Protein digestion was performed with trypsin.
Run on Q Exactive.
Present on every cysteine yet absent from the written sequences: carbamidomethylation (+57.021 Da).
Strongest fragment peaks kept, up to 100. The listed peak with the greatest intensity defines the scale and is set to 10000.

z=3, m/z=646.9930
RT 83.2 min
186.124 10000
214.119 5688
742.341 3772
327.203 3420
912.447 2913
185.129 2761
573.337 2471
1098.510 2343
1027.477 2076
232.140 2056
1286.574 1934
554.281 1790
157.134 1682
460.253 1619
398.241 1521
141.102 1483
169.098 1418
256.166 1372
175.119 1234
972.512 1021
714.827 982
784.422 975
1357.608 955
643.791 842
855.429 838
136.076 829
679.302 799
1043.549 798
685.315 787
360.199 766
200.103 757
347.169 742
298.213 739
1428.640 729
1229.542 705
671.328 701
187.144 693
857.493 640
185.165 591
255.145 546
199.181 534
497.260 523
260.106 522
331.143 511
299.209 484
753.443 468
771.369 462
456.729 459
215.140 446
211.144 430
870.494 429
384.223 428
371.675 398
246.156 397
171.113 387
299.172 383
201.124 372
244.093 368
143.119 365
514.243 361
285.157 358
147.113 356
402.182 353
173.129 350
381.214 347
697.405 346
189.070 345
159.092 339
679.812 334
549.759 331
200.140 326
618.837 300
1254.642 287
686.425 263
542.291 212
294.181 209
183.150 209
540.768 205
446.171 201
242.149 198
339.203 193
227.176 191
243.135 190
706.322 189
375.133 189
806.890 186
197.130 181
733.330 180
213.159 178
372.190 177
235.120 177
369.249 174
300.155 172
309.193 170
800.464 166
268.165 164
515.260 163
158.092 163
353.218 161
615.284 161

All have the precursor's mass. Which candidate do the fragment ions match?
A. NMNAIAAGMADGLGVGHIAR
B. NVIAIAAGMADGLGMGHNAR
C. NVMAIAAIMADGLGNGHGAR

B.

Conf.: 0.99
Annotated peaks: a2 (186.12), b2 (214.12), y7 (742.34), b3 (327.20), y9 (912.45), internal IA (185.13), y11 (1098.51), y10 (1027.48), y13 (1286.57), y5 (554.28), internal IA-CO (157.13), b4 (398.24), internal AIA (256.17), y1 (175.12), y15++ (714.83), y14 (1357.61), y13++ (643.79), y8 (855.43), y14++ (679.30), y6 (685.32), y3 (360.20), internal AAG (200.10), internal IAI (298.21), y15 (1428.64), y12 (1229.54), internal VI-CO (185.17), y4 (497.26), internal AGM (260.11), internal AAGM (331.14), a3 (299.21), y16++ (771.37), y9++ (456.73), y7++ (371.68), y2 (246.16), internal GL (171.11), internal ADG (244.09), internal GL-CO (143.12), y10++ (514.24), b4-NH3 (381.21), internal GM (189.07), y11++ (549.76), b14 (1254.64), y15-NH3++ (706.32), internal GMAD (375.13), y17++ (806.89), internal VI (213.16), internal IAIA (369.25), b3-H2O (309.19), y1-NH3 (158.09), y12++ (615.28)